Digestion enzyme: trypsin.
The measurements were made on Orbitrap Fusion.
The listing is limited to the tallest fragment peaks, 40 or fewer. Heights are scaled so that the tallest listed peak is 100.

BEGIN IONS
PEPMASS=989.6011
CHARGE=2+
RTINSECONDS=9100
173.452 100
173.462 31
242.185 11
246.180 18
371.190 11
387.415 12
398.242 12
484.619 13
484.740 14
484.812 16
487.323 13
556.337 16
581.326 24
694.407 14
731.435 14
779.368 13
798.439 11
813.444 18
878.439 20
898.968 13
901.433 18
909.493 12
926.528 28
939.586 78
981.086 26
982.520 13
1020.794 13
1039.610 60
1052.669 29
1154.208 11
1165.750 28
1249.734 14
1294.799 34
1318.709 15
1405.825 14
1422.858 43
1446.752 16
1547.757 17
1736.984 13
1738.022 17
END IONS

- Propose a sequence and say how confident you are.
  1. KISNIQEILPLLEQIVK (prob. 99%)

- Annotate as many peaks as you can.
  246.180 y2
487.323 y4
939.586 y8
1052.669 y9
1165.750 y10
1294.799 y11
1422.858 y12
242.185 b2
556.337 b5
813.444 b7
926.528 b8
1039.610 b9
1405.825 y12-NH3
909.493 b8-NH3
981.086 parent-NH3++
371.190 int IQE
581.326 int PLLEQ
694.407 int PLLEQI

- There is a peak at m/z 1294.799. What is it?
  The m/z 1294.799 peak is y11, meaning the last 11 residues (EILPLLEQIVK), charge 1+.

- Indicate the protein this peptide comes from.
  Chaperonin GroEL (groL, C0CXN0, [Clostridium] asparagiforme), residues 224 to 240.